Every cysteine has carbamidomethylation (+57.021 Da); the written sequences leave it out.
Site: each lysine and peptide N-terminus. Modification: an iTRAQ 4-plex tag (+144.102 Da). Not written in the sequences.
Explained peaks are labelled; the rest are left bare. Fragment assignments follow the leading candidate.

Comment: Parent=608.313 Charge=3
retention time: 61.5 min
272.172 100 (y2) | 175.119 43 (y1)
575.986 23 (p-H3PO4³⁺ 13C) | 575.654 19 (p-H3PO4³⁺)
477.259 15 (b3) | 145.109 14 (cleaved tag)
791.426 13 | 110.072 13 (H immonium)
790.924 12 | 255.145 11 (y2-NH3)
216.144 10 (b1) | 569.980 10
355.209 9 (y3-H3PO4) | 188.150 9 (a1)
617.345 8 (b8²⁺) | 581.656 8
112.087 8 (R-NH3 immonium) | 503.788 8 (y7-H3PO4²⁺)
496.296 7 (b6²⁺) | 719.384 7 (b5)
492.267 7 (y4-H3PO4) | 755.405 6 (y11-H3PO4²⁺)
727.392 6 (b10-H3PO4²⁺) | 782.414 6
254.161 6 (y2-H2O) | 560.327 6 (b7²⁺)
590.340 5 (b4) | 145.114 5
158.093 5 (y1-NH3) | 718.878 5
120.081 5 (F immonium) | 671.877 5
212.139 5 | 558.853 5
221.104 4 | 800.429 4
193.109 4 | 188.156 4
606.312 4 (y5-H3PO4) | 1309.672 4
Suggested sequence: AFNLEKQNHT[+79.9663]PR [0.99]
Modifications: phosphorylation on T10 | Elemental formula: C71[13C]6H124N23[15N]2O24P | Calculated mass: 1821.9131 Da | Explained intensity: 79% | Backbone bonds with an ion: 9 of 11 | Organism: Mus musculus | Order not shown by the fragments: F2-N3, H9-T10

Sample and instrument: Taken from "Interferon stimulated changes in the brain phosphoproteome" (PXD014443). This sample is of Mus musculus origin. Recorded for this sample: material: primary astrocytes; extract: singly phosphorylated peptides; fraction: 2. enzyme=trypsin. MS instrument: Q Exactive.